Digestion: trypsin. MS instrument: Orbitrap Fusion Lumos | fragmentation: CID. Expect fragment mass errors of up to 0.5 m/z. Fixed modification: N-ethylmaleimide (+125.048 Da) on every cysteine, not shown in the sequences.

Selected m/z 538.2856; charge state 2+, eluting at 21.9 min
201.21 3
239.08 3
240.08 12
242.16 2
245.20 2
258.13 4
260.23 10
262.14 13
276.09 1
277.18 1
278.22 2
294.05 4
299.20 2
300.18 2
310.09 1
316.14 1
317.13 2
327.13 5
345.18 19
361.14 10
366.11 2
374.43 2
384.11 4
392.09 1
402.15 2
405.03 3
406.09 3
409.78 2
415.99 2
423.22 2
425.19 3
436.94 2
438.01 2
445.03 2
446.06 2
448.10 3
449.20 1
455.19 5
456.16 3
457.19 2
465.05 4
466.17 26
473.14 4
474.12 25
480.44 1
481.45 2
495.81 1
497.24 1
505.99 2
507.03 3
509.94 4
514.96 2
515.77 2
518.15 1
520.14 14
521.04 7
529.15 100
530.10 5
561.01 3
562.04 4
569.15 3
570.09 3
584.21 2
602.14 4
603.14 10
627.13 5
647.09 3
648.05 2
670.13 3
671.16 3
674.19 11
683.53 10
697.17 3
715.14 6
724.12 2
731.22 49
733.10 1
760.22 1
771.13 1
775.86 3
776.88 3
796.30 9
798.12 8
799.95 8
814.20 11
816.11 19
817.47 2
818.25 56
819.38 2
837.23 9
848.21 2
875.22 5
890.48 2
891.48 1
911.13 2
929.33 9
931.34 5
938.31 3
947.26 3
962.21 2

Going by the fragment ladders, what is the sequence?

From precursor m/z 538.2856 and charge 2+, the neutral mass comes to 1074.557 Da.

y ladder from the C-terminus, baseline water + proton = 19.018:
y2 262.14: +243.12 = perhaps D + K/Q, or E + N, or G + W, or R + S (order unknown)
y3 361.14: +99.00 = V
y4 474.12: +112.98 = L/I
y5 603.14: +129.02 = E
y6 674.19: +71.05 = A
y7 731.22: +57.03 = G
y8 818.25: +87.03 = S
y9 931.34: +113.09 = L/I
Subtract the last y ion from the whole peptide (MH+): 144.22 = perhaps G + S (order unknown)

Start at 1.007 (a proton) and follow the b series from the N-terminus:
b(n) 258.13: +257.12 = perhaps A + W, or E + K/Q, or R + T (order unknown)
b(n) 345.18: +87.05 = S
b(n) 473.14: +127.96 = perhaps K/Q, or A + G (order unknown)
b(n) 602.14: +129.00 = E
b(n) 715.14: +113.00 = L/I
b(n) 814.20: +99.06 = V
b(n) 929.33: +115.13 = D
Interval from the last b ion to the full peptide (MH+ less H2O): 128.22 = K/Q

These steps get as far as <144.22>LSGAELVD(K/Q), leaving the gaps open. I and L are not distinguished.

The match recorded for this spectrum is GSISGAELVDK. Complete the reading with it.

- GS: calculated 144.053, observed 144.22
Its calculated mass is 1074.556 Da, and the precursor gives 1074.557.

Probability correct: 0.99
Peak assignments:
529.15,parent-H2O^2
818.25,y8
731.22,y7
466.17,y9^2
474.12,y4
345.18,b4
262.14,y2
240.08,b3-H2O
814.20,b9
674.19,y6
361.14,y3
603.14,y5
796.30,b9-H2O
929.33,b10
715.14,b8
931.34,y9
473.14,b6
602.14,b7
258.13,b3
384.11,b5-H2O
697.17,b8-H2O
819.38,y8 isotope